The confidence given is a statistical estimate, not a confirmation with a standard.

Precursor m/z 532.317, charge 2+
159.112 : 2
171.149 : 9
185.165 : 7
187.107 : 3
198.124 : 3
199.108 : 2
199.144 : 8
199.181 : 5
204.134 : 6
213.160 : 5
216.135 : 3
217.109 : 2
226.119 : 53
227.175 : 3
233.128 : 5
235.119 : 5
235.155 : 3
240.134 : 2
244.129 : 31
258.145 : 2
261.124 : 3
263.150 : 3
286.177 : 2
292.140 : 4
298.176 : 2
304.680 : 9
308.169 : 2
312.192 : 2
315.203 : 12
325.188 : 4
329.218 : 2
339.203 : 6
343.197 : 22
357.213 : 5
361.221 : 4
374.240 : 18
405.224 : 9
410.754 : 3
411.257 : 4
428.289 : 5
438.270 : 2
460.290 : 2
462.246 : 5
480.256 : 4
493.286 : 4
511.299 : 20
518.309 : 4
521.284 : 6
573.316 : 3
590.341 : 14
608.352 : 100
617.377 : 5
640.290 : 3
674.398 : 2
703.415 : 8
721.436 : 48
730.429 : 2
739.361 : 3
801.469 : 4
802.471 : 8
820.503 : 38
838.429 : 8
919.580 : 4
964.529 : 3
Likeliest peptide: GSVVLPHGLGK, high, 99%
PTMs: none
Molecular formula: C48H82N14O13
Calculated mass: 1062.6186 Da
Intensity explained: 76%
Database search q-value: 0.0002
Source protein: Large ribosomal subunit protein uL1 (rplA, O67759)
Protein's organism: Aquifex aeolicus
Precursor neutral mass: 1062.619 Da
Order not shown by the fragments: G1-S2, G8-L9, G10-K11
Assignments:
int(VV-CO) 171.149
int(VL-CO) 185.165
y2-NH3 187.107
int(VV) 199.144
y2 204.134
int(VL) 213.160
a3 216.135
b3-H2O 226.119
int(PH) 235.119
b3 244.129
int(SVV) 286.177
int(PHG) 292.140
y6^2 304.680
int(HGL) 308.169
a4 315.203
b4-H2O 325.188
b4 343.197
y4-NH3 357.213
y7^2 361.221
y4 374.240
int(LPHG) 405.224
y8^2 410.754
b5-H2O 438.270
y9^2 460.290
int(PHGLG) 462.246
y5 511.299
y6 608.352
y7 721.436
y8 820.503
y9 919.580

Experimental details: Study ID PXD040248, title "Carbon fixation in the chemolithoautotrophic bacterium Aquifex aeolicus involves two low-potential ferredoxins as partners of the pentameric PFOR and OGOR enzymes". The sample analysed here came from Aquifex aeolicus. Sample conditions: strain: VF5; material: cells; medium: SME mineral medium with thiosulfate under H2/CO2; time: late exponential phase; extract: total protein extract (5% SDS), S-Trap digestion. enzyme=trypsin. Spectra from Q Exactive, fragmentation method HCD.